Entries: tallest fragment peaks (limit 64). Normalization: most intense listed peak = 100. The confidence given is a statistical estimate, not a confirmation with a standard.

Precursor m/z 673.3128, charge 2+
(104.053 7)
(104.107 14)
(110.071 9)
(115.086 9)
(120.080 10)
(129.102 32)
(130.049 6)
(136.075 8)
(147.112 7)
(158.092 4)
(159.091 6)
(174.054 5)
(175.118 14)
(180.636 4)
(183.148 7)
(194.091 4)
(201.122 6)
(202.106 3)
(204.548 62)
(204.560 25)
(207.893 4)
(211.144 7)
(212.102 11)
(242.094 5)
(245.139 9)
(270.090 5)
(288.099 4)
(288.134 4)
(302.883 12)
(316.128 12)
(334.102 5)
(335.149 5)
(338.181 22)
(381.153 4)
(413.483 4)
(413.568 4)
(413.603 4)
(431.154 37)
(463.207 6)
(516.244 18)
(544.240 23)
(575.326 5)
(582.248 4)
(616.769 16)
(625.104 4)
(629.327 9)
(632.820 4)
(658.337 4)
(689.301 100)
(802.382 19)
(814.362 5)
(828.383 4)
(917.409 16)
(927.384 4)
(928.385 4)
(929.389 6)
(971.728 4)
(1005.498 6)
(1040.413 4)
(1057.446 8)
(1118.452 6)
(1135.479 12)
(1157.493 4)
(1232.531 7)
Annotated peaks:
y5: 689.301
int. PW[+31.9898]D: 431.154
b4: 544.240
y6: 802.382
a4: 516.244
y9(2+): 616.769
y7: 917.409
y1: 175.118
y8: 1135.479
a2: 183.148
y9: 1232.531
b2: 211.144
y8-NH3: 1118.452
y3: 463.207
immonium W: 159.091
y2: 335.149
y1-NH3: 158.092
Peptide: LPW[+31.9898]DIPEQC[+57.0215]R (probable, 90%)
Mods: dioxidation on W3 and carbamidomethylation on C9 | Monoisotopic mass: 1344.6132 Da | Precursor error: -1.6 ppm | Protein: Carnitine O-palmitoyltransferase 1, muscle isoform (Cpt1b, Q924X2) | Measured neutral mass: 1344.611 Da | Residues the ladder does not order: P6-E7

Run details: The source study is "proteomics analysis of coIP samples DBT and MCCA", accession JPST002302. Sample: Mus musculus. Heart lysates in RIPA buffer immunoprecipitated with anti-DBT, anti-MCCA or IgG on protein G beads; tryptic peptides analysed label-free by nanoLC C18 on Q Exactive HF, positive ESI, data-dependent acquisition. Protein digestion was performed with trypsin. Precursor fragmentation: HCD.